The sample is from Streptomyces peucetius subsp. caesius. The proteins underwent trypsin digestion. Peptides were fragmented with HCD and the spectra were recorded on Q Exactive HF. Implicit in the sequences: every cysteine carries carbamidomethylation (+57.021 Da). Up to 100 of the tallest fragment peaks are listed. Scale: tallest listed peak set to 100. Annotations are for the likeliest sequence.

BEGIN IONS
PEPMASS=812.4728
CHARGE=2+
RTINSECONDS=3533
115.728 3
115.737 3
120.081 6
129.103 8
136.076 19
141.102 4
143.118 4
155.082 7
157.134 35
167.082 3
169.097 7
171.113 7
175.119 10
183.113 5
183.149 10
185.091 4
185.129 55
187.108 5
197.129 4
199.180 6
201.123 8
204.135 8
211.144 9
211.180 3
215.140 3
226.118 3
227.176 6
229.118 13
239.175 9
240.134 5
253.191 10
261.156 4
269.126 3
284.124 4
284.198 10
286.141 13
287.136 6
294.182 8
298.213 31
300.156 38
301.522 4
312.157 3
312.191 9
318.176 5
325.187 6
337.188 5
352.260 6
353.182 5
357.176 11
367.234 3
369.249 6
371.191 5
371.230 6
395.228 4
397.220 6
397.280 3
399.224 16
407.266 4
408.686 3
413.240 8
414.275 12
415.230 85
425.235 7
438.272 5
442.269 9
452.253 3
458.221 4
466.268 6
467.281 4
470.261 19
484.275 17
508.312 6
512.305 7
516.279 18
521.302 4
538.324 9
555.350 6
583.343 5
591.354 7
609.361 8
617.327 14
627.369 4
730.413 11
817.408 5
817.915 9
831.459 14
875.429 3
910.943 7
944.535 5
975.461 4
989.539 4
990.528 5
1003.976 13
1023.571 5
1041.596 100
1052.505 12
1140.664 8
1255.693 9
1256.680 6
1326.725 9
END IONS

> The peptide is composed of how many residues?
17 residues long.

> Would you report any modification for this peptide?
None.

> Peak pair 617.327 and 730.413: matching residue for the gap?
The gap equals 113.086 and corresponds to leucine or isoleucine (L/I), which has a residue mass of 113.084.

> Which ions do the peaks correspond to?
y2 +GK 204.14 | y3 +G 261.16 | y4 +G 318.18 | y5 +P 415.23 | y6 +T 516.28 | y7 +T 617.33 | y8 +L 730.41 | y9 +T 831.46 | y10 +L 944.54 | y11 +P 1041.60 | y11²⁺ 521.30 | y12 +V 1140.66 | y13 +D 1255.69 | y14 +A 1326.73 | b2 +AL 185.13 | b3 +L 298.21 | b4 +A 369.25 | b5 +D 484.28 | b6 +V 583.34 | y1-H2O 129.10 | y2-NH3 187.11 | b5-H2O 466.27 | a2 157.13 | a6 555.35 | int PG 155.08 | int PL-CO 183.15 | int VP 197.13 | int LL-CO 199.18 | int PL 211.14 | int LT 215.14 | int LL 227.18 | int PGGG 269.13 | int ADV 286.14 | int PLT-H2O 294.18 | int LAD 300.16 | int DVP 312.16 | int PLT 312.19 | int TTPG 357.18 | int LADV 399.22 | int LLAD 413.24 | int PLTLTT 627.37

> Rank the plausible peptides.
- ALLADVPLTLTTPGGGK [0.99]

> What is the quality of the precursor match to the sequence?
Error in ppm: +4.1 (calculated m/z 812.4694).

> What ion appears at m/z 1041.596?
mz=1041.596; ion=y11; description=the last 11 residues (PLTLTTPGGGK), charge 1+

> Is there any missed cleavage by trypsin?
Zero.